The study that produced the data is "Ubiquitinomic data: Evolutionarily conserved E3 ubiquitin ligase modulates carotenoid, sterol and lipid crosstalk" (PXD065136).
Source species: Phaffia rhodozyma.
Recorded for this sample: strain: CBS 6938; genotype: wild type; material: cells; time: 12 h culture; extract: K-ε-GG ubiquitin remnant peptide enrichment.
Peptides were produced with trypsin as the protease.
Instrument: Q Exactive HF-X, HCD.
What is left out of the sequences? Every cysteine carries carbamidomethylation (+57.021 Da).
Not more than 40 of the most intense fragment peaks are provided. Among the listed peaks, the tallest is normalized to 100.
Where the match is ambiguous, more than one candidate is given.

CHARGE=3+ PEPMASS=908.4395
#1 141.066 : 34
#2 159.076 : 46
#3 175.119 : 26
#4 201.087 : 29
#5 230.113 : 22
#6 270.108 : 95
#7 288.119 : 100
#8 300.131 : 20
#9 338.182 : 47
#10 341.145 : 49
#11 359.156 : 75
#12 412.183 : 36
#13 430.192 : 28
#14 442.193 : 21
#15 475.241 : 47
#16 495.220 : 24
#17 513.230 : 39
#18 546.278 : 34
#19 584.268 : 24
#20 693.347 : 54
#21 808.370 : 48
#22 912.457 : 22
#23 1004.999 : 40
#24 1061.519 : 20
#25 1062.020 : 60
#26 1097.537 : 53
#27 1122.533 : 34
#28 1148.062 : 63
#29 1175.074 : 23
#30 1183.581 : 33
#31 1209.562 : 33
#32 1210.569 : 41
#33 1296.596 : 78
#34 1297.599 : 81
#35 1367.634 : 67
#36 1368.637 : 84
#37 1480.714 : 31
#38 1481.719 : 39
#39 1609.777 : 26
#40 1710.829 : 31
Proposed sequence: ASEAATANGQLTQLASSSQVDFAHYR
Confidence: 99%
PTMs: none
Backbone bonds with an ion: 16 of 25
Protein: ATP synthase subunit d, mitochondrial (A0A0F7SM68)
Protein positions: 35-60
Taxon: Phaffia rhodozyma
Fragment ions:
b2-H2O 141.07
b2 159.08
y1 175.12
internal-EA 201.09
internal-TQ 230.11
b3-H2O 270.11
b3 288.12
internal-NGQ 300.13
y2 338.18
b4-H2O 341.15
b4 359.16
b5-H2O 412.18
b5 430.19
y3 475.24
b6-H2O 513.23
y4 546.28
b7-H2O 584.27
y5 693.35
y6 808.37
y19++ 1061.52
y9 1122.53
y10 1209.56
y10 iso1 1210.57
y11 1296.60
y11 iso1 1297.60
y12 1367.63
y12 iso1 1368.64
y13 1480.71
y13 iso1 1481.72